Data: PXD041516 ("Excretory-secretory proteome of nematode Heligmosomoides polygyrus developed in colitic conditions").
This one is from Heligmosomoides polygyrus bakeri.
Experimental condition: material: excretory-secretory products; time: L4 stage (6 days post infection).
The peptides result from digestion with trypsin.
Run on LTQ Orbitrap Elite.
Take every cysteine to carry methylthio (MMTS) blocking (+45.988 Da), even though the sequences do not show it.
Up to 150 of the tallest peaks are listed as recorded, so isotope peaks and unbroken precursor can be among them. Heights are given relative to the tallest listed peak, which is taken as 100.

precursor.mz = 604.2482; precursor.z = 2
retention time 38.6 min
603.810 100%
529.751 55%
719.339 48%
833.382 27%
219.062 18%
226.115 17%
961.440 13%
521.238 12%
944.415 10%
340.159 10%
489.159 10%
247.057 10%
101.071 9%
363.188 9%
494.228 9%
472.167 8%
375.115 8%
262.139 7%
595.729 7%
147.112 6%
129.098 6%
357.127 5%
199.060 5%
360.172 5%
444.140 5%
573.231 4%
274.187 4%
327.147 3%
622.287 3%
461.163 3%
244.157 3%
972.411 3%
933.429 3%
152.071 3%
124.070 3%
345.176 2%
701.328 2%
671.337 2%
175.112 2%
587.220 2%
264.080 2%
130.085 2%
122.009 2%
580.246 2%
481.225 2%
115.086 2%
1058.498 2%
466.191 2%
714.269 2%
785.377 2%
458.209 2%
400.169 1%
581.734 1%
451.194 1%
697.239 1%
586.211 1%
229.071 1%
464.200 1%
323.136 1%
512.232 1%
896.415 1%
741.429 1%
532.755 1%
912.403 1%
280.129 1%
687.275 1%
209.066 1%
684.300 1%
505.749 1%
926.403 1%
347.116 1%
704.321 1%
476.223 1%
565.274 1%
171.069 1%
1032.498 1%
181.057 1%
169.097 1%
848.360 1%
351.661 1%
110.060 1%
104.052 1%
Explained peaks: 147.11 [y1 +K] | 262.14 [y2 +D] | 363.19 [y3 +T] | 494.23 [y4 +M] | 622.29 [y5 +Q] | 719.34 [y6 +P] | 360.17 [y6 2+] | 833.38 [y7 +N] | 961.44 [y8 +Q] | 481.23 [y8 2+] | 1058.50 [y9 +P] | 529.75 [y9 2+] | 247.06 [b2 +CP] | 375.12 [b3 +Q] | 489.16 [b4 +N] | 586.21 [b5 +P] | 714.27 [b6 +Q] | 130.09 [y1-NH3] | 345.18 [y3-H2O] | 476.22 [y4-H2O] | 701.33 [y6-H2O] | 351.66 [y6-NH3 2+] | 944.42 [y8-NH3] | 521.24 [y9-NH3 2+] | 697.24 [b6-NH3] | 122.01 [a1] | 219.06 [a2] | 461.16 [a4] | 340.16 [internal PQN] | 458.21 [internal PQMT] | 565.27 [internal PQNPQ] | 573.23 [internal PQMTD] | 101.07 [imm Q] | 104.05 [imm M]
Putative IDs:
1. CPQNPQMTDK | confident
PTMs: only the fixed ones; Monoisotopic mass: 1206.4832 Da; Protein match: Venom allergen/ancylostoma secreted protein-like 1 isoform 4 (G4XWW6); Residues: 270-279; Species: Heligmosomoides polygyrus; Neutral mass: 1206.482 Da; Order not fixed by the main ion series: none